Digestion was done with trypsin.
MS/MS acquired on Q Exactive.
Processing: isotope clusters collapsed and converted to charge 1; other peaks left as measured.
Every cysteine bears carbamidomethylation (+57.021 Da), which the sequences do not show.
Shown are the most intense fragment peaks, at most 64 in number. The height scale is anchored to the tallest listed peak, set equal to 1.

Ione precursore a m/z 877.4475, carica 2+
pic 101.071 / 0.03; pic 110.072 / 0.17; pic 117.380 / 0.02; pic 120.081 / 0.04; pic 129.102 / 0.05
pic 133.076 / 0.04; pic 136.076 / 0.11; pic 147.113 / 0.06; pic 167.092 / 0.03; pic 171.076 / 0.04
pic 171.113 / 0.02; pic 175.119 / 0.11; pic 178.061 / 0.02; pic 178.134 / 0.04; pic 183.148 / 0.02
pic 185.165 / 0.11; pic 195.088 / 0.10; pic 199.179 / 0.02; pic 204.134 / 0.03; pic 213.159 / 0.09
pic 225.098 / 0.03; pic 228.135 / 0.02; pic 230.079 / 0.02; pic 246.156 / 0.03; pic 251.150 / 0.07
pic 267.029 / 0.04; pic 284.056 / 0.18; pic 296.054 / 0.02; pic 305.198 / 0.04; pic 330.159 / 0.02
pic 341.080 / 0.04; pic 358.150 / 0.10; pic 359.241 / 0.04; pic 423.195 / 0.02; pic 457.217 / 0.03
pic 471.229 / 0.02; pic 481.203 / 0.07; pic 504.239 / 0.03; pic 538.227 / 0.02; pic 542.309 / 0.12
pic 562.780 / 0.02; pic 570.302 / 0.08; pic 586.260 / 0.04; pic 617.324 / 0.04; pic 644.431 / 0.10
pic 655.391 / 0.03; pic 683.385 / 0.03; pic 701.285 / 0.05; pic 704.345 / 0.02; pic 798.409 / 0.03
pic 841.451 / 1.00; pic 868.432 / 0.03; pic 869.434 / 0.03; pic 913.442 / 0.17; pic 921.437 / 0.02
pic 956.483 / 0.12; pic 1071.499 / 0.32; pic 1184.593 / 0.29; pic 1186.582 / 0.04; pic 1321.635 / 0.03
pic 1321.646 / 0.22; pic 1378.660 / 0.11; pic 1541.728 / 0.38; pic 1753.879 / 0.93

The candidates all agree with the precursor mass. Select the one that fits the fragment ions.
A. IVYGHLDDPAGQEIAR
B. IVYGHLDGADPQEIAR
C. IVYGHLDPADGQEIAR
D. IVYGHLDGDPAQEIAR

Best fit: A
Looking at matched b and y ions, we get 16 for A, 13 for B, 13 for C and 13 for D.

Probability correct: 99%
Annotation: 101.071: imm Q | 110.072: imm H | 136.076: imm Y | 167.092: int(GH-28) | 175.119: y1 | 185.165: a2 | 195.088: int(GH) | 213.159: b2 | 246.156: y2 | 251.150: int(HL) | 358.150: int(YGH) | 359.241: y3 | 423.195: int(GHLD) | 457.217: b8(2+) | 481.203: int(HLDD) | 542.309: a5 | 570.302: b5 | 655.391: a6 | 683.385: b6 | 798.409: b7 | 841.451: y8 | 868.432: parent-18(2+) | 913.442: b8 | 956.483: y9 | 1071.499: y10 | 1184.593: y11 | 1321.646: y12 | 1378.660: y13 | 1541.728: y14 | 1753.879: parent